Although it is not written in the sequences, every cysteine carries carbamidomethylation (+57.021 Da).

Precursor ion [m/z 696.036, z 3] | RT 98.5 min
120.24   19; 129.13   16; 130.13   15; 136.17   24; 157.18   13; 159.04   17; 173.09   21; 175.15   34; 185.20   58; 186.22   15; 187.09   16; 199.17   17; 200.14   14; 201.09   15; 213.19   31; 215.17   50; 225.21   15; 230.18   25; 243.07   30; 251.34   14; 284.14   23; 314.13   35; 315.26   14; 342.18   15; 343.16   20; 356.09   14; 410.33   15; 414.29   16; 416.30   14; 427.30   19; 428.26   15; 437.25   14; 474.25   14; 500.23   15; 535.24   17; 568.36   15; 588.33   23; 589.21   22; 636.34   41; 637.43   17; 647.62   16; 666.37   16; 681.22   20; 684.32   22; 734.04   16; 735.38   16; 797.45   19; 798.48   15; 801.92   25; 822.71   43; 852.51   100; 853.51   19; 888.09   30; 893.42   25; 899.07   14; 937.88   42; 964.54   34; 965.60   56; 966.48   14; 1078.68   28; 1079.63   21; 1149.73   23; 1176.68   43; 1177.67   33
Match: IDGGIAGNVIPDAASVTVNFR
Certainty: 99%
Elemental formula: C91H148N26O30; Calculated monoisotopic mass: 2085.0855 Da; Explained intensity: 22%; Protein match: Succinyl-diaminopimelate desuccinylase (dapE, A0R2G4); Protein positions: 226-246; Organism: Mycolicibacterium smegmatis; Observed mass: 2085.086 Da; Residues whose order the peaks leave open: I1-G4, I5-V9, P11-D12, A14-S15, V18-F20
Ions assigned: {"y11": 1176.68, "y5": 636.34, "y1": 175.15, "y9": 964.54, "y11+i": 1177.67, "y8": 893.42, "b4": 343.16, "b9": 797.45, "F immonium": 120.24, "y5+i": 637.43, "y4": 535.24, "y6": 735.38, "a2": 201.09}

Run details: Sample from Mycolicibacterium smegmatis. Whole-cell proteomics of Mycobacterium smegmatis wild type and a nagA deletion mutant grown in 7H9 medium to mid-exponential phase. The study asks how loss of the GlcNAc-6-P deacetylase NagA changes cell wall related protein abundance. The sample: material: whole cells; medium: Middlebrook 7H9; time: mid-exponential phase (OD600 0.8); genotype: wild type. Cleavage enzyme: trypsin. The spectra were recorded on Orbitrap Fusion. The fragment scans are low resolution (about ±0.5 m/z).